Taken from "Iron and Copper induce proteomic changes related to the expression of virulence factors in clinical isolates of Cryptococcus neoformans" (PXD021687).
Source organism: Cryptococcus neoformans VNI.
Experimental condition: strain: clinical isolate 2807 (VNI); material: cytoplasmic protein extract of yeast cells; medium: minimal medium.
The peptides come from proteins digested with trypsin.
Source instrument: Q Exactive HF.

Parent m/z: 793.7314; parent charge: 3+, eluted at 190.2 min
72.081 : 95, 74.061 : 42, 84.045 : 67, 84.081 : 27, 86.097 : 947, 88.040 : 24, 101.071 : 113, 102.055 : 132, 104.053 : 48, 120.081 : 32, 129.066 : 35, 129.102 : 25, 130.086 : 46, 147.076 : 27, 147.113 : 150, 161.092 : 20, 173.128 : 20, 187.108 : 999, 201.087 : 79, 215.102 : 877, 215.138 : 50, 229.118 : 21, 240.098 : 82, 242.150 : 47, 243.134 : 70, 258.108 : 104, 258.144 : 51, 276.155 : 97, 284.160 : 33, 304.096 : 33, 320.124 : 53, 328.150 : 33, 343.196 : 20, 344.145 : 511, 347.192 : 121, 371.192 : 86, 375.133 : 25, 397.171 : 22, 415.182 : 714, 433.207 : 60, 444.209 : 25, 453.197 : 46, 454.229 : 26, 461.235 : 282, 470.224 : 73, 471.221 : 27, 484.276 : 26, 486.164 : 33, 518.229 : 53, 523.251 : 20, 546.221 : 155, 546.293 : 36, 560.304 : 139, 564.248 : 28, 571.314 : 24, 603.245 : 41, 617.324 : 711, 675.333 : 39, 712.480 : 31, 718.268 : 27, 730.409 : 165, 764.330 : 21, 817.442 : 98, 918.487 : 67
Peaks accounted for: imm. V at 72.081, y1++ at 74.061, imm. E-H2O at 84.045, imm. K-NH3 at 84.081, imm. L/I at 86.097, a1 at 88.040, imm. Q at 101.071, imm. E at 102.055, imm. M at 104.053, imm. F at 120.081, y1-H2O at 129.102, y1-NH3 at 130.086, y1 at 147.113, a2 at 187.108, internal-EA at 201.087, b2 at 215.102, internal-LT at 215.138, internal-VE at 229.118, internal-EQ-H2O at 240.098, internal-QL at 242.150, internal-LE at 243.134, internal-EQ at 258.108, y2-H2O at 258.144, y2 at 276.155, internal-MGD at 304.096, internal-GDF at 320.124, internal-QLT at 343.196, b3 at 344.145, y3 at 347.192, internal-LEQ at 371.192, internal-AMGD at 375.133, b4-H2O at 397.171, b4 at 415.182, internal-GDFL at 433.207, y4-NH3 at 444.209, y4 at 461.235, internal-LLEQ at 484.276, a5 at 518.229, b5 at 546.221, y5 at 560.304, y11-H2O++ at 571.314, b6 at 603.245, y6 at 617.324, b7 at 718.268, y7 at 730.409, y8 at 817.442, y9 at 918.487
Likeliest peptide: DVEAMGDFLLEQLTSLGVNAEK
Confidence in the match: 0.99
Alternatives: none found
Elemental formula: C103H167N25O37S; Calculated mass: 2378.1675 Da; Precursor mass error: +2.0 ppm; Intensity explained: 93%; Bond coverage: 15 of 21; From protein: Glutamate carboxypeptidase (CNAG_00176, J9VDE9); Position in protein: 39-60; Residues whose order the peaks leave open: D1-V2, F8-L13